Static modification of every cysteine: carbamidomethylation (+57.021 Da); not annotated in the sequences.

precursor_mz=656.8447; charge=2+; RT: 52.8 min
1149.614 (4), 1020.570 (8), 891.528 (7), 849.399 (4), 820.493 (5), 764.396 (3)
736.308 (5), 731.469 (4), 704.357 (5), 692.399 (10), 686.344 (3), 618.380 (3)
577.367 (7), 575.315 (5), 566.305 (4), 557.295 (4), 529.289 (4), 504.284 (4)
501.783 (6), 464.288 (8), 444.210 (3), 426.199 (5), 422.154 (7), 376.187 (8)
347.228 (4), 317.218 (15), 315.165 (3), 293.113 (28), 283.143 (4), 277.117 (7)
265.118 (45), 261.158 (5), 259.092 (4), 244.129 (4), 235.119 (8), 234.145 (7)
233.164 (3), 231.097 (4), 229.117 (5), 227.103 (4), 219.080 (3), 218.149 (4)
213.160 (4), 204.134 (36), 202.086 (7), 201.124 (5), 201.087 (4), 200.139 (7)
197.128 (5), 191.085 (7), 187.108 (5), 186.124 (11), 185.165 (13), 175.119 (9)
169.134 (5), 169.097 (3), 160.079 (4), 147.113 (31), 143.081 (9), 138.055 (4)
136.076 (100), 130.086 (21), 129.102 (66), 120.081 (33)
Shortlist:
1) YEEAKDLFLGK [99%]
Mods: none
Calculated mass: 1311.6711 Da
Precursor mass error: +2.9 ppm
Explained intensity: 79%
Bonds covered: 10 of 10
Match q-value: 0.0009
Observed mass: 1311.675 Da
Assignments: 120.081 (imm. F); 129.102 (y1-H2O); 130.086 (y1-NH3); 136.076 (imm. Y); 147.113 (y1); 186.124 (y2-H2O); 187.108 (y2-NH3); 200.139 (internal-AK); 201.087 (internal-EA); 201.124 (internal-DL-CO); 204.134 (y2); 229.117 (internal-DL); 231.097 (internal-EE-CO); 233.164 (internal-LF-CO); 244.129 (internal-KD); 259.092 (internal-EE); 261.158 (internal-LF); 265.118 (a2); 293.113 (b2); 315.165 (internal-AKD); 317.218 (y3); 376.187 (internal-DLF); 422.154 (b3); 444.210 (internal-EAKD); 464.288 (y4); 501.783 (y9-H2O(2+)); 504.284 (internal-KDLF); 566.305 (y10-H2O(2+)); 575.315 (y10(2+)); 577.367 (y5); 692.399 (y6); 736.308 (b6); 820.493 (y7); 849.399 (b7); 891.528 (y8); 1020.570 (y9); 1149.614 (y10)

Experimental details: The enzyme used for digestion was trypsin. Measured on Q Exactive.